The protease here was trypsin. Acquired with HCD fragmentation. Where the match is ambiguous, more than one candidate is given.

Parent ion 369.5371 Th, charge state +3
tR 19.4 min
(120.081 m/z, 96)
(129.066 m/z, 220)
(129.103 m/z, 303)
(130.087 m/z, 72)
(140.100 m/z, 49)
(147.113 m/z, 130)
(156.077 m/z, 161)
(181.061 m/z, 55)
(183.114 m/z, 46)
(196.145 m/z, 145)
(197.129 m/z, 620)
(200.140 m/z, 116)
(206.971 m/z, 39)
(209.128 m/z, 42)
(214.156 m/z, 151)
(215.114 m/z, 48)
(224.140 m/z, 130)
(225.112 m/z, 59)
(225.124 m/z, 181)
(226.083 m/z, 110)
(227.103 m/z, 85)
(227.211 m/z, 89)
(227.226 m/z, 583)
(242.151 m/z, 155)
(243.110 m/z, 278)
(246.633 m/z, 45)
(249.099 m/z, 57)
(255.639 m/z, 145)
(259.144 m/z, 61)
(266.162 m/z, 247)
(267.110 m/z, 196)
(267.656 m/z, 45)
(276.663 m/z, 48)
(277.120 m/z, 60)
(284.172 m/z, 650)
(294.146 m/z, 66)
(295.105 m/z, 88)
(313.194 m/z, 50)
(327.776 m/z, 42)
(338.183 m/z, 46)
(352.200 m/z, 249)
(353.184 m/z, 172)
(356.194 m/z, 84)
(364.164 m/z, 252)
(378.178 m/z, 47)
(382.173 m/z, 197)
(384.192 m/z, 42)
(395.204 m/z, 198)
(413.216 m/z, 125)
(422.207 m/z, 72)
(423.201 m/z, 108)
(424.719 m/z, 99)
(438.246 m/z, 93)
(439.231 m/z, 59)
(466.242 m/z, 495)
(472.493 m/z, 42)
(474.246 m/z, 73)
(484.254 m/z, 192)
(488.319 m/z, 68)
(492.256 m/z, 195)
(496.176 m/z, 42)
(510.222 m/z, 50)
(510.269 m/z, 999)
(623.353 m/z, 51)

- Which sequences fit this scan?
  QIQNIPEHK, near certain, 99%

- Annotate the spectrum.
  - y4+, 510.269
- y2+, 284.172
- b4-H2O+, 466.242
- y1-H2O+, 129.103
- int QN, 243.110
- int PEH, 364.164
- b3-H2O+, 352.200
- y2-H2O+, 266.162
- y3-H2O+, 395.204
- int EH, 267.110
- y4-H2O+, 492.256
- b4+, 484.254
- b2-NH3+, 225.124
- b3-NH3+, 353.184
- b2+, 242.151
- a2+, 214.156
- y4++, 255.639
- y1+, 147.113
- b2-H2O+, 224.140
- y3+, 413.216
- y7-NH3++, 424.719
- int PE, 227.103
- int IQN, 356.194
- y1-NH3+, 130.087
- int EH-H2O, 249.099
- y5+, 623.353
- int QN-CO, 215.114
- y4-H2O++, 246.633

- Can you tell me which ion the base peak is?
  mz=510.269; ion=y4+; description=the last 4 residues (PEHK), charge 1+

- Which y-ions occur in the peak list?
  y1, y2, y3, y4 and y5.

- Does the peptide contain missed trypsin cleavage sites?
  Zero.